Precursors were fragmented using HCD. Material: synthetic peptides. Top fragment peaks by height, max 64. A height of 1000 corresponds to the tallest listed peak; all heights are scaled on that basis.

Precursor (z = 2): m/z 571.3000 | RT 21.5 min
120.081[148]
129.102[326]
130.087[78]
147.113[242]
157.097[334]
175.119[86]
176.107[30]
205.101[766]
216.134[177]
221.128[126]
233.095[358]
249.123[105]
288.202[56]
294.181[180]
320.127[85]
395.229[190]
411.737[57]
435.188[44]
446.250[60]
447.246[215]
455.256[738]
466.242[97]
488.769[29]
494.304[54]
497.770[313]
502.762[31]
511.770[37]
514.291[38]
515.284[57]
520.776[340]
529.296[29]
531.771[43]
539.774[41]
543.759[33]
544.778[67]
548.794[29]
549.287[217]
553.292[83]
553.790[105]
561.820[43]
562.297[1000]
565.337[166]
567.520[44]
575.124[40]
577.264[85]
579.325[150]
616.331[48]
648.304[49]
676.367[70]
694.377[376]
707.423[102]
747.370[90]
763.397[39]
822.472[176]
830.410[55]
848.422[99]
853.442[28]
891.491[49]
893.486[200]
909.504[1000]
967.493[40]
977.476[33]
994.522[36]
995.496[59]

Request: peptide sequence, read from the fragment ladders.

Taking the precursor at m/z 571.3000 with its charge of 2+, we get a neutral mass of 1140.585 Da.

The y series is read from the C-terminus and starts from water plus a proton (19.018):
y1 147.113: +128.095 = K
y2 294.181: +147.068 = F
y3 395.229: +101.048 = T
y5 565.337: +170.108 = a gap consistent with A + V, or G + L/I
y6 694.377: +129.040 = E
y7 822.472: +128.095 = K
y8 909.504: +87.032 = S
The last y ion falls 232.09 short of MH+, which corresponds to a gap consistent with M + T

b ions read from the N-terminal end; the starting point is a proton (1.007):
b2 233.095: +232.088 = a gap consistent with M + T
b3 320.127: +87.032 = S
b5 577.264: +257.137 = a gap consistent with E + K, or R + T
b6 648.304: +71.040 = A
b7 747.370: +99.066 = V
b8 848.422: +101.052 = T
b9 995.496: +147.074 = F
What is left from the last b ion to MH+ less water: 128.09 = K

Together the steps give <232.088>SKEAVTFK, with each open stretch written as its mass.

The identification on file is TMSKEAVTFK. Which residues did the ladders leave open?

232.088: TM, 232.088 by calculation
The whole peptide comes to 1140.585 Da, against 1140.585 measured.

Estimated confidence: 0.99
Assignments: imm F 120.081 | y1-H2O 129.102 | y1-NH3 130.087 | y1 147.113 | a2 205.101 | internal-SK 216.134 | internal-TF-CO 221.128 | b2 233.095 | internal-TF 249.123 | y2 294.181 | b3 320.127 | y3 395.229 | y7^2 411.737 | y8-H2O^2 446.250 | y8^2 455.256 | y9-H2O^2 511.770 | y9^2 520.776 | precursor-H2O^2 562.297 | y5 565.337 | b5 577.264 | b6 648.304 | y6-H2O 676.367 | y6 694.377 | b7 747.370 | y7 822.472 | b8-H2O 830.410 | b8 848.422 | y8-H2O 891.491 | y8 909.504 | a9 967.493 | b9-H2O 977.476 | b9 995.496